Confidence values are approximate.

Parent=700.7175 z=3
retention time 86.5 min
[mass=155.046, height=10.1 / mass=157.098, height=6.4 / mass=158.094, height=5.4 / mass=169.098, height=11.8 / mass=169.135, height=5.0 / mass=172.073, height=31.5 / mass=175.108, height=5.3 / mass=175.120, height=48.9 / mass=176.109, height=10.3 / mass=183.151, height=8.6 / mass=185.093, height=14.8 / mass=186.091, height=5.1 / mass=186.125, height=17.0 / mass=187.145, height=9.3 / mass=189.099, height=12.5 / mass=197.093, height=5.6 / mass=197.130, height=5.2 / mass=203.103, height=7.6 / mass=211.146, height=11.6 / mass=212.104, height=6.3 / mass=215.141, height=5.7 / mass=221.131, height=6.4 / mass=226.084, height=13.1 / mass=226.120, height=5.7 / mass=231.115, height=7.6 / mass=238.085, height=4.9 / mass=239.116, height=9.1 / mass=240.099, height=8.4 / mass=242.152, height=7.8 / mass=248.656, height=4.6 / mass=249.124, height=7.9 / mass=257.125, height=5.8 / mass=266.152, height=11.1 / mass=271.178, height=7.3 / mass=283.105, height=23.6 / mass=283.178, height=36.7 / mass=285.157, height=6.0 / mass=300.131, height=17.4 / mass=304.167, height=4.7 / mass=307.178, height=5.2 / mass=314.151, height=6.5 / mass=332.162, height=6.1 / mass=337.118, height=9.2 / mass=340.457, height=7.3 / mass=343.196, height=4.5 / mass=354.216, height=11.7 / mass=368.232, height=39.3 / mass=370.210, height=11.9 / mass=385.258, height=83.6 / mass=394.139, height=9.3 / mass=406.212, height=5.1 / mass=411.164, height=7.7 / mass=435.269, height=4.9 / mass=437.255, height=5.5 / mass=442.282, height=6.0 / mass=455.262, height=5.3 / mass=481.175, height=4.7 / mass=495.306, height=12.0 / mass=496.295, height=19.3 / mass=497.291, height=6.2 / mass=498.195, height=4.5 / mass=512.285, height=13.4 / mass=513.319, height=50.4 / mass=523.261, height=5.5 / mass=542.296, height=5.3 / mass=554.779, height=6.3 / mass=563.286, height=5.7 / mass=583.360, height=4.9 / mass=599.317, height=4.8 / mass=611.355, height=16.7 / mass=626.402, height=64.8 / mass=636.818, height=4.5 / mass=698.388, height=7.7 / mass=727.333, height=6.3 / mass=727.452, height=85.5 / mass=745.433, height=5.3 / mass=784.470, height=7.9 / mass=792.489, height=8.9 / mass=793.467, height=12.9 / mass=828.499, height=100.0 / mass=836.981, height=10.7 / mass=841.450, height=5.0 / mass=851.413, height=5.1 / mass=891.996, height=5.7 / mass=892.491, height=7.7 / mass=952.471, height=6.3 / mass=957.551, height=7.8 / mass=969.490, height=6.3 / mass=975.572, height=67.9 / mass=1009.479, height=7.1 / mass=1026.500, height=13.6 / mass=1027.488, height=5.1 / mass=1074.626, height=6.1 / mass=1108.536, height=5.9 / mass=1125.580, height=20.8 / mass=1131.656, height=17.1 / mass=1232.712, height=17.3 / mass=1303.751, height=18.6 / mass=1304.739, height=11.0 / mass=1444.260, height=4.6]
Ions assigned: 175.120 y1 | 385.258 y3 | 513.319 y4 | 626.402 y5 | 727.452 y6 | 828.499 y7 | 975.572 y8 | 1074.626 y9 | 1131.656 y10 | 1232.712 y11 | 1303.751 y12 | 793.467 y14++ | 836.981 y15++ | 172.073 b2 | 300.131 b3 | 969.490 b9 | 1026.500 b10 | 1125.580 b11 | 563.286 b11++ | 636.818 b12++ | 158.094 y1-NH3 | 271.178 y2-NH3 | 368.232 y3-NH3 | 495.306 y4-H2O | 496.295 y4-NH3 | 957.551 y8-H2O | 784.470 y14-H2O++ | 891.996 y16-H2O++ | 892.491 y16-NH3++ | 155.046 b2-NH3 | 283.105 b3-NH3 | 411.164 b4-NH3 | 498.195 b5-NH3 | 851.413 b8-NH3 | 952.471 b9-NH3 | 1009.479 b10-NH3 | 1108.536 b11-NH3 | 554.779 b11-NH3++ | 157.098 internal GV | 175.108 internal TT-CO | 183.151 internal PL-CO | 185.093 internal SP | 187.145 internal TL-CO | 197.130 internal TL-H2O | 203.103 internal TT | 211.146 internal PL | 215.141 internal TL | 221.131 internal FT-CO | 226.120 internal QP | 231.115 internal FT-H2O | 242.152 internal LQ | 249.124 internal FT | 257.125 internal QQ | 283.178 internal PK(+57.02) | 304.167 internal GVF | 354.216 internal PK(+57.02)A | 370.210 internal SPK(+57.02) | 455.262 internal PK(+57.02)AT | 512.285 internal PK(+57.02)ATG | 611.355 internal PK(+57.02)ATGV
Best candidate: GNQQSPK(+57.02)ATGVFTTLQPLR
ID confidence: 0.75
Measured neutral mass: 2099.131 Da

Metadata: The specimen is from Mus musculus. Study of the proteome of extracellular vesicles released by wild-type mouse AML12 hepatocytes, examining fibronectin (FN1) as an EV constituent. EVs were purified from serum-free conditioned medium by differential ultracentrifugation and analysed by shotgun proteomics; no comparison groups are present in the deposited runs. Conditions of this sample: strain: AML12; material: extracellular vesicles from hepatocyte conditioned medium; genotype: wild type; medium: serum-free medium; time: 48 h conditioning; extract: ultracentrifugation EV pellet. The digestion used trypsin. Run on Q Exactive.